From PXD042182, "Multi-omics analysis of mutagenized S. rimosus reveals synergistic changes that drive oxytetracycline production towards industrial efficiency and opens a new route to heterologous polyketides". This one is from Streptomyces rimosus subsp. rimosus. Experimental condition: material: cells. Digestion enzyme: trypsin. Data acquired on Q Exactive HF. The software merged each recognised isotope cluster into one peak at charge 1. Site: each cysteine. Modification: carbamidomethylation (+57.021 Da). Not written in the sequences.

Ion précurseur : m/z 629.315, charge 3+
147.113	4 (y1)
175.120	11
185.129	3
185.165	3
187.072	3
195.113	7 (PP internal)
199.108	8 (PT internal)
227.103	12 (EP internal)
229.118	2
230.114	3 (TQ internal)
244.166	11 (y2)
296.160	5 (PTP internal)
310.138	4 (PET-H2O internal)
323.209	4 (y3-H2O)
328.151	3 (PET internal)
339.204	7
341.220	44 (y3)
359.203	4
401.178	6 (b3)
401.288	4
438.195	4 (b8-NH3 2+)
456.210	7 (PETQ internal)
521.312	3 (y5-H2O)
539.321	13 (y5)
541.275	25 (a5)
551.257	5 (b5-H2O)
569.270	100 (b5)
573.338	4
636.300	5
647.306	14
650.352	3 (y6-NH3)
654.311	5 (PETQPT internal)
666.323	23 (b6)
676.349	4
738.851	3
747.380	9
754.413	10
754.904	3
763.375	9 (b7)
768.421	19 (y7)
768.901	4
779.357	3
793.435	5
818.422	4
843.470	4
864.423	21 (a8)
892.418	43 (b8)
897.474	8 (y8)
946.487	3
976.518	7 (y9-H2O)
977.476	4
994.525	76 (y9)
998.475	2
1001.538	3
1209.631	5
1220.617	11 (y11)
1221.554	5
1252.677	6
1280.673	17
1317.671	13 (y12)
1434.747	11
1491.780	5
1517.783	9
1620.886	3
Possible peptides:
1. DREPAPPEPETQPTPPK (prob. 0.99)
Modified residues: none; Molecular formula: C82H128N22O29; Intensity explained: 74%; Cleavages seen: 11 of 16; Source protein: Secreted protein (SRIMR7_24585, A0ABY3Z5F8); Taxon: Streptomyces rimosus; Precursor neutral mass: 1884.923 Da